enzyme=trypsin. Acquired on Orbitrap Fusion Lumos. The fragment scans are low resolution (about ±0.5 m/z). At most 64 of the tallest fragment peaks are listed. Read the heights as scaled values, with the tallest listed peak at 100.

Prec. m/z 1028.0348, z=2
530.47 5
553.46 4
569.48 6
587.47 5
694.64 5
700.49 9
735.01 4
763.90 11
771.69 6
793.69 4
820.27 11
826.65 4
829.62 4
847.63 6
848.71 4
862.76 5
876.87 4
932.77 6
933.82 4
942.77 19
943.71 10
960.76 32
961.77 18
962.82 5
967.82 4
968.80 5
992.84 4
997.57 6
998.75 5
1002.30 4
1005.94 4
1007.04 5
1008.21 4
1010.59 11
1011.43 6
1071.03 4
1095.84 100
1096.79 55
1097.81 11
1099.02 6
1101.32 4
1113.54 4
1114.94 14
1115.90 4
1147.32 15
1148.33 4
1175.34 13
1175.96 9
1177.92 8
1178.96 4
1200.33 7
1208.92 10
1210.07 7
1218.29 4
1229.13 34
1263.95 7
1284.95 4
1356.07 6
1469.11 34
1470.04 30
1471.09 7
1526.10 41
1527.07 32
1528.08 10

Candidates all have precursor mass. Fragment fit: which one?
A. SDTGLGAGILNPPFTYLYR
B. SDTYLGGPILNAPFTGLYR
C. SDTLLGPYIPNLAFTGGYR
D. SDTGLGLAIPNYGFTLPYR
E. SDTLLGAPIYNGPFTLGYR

SDTLLGPYIPNLAFTGGYR, labeled C.

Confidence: very high, 99%
Assignments: 1095.84 [y10], 1096.79 [y10 M+1], 1526.10 [y14], 1469.11 [y13], 1527.07 [y14 M+1], 960.76 [b9], 1470.04 [y13 M+1], 942.77 [b9-18], 961.77 [b9 M+1], 820.27 [y15^2], 1208.92 [y11], 943.71 [b9-18 M+1], 700.49 [y6], 1210.07 [y11 M+1], 932.77 [a9], 771.69 [y7], 847.63 [b8], 569.48 [b6-18], 1356.07 [b13], 530.47 [b5], 587.47 [b6], 1284.95 [b12], 829.62 [b8-18], 848.71 [b8 M+1], 876.87 [y16^2], 553.46 [y5]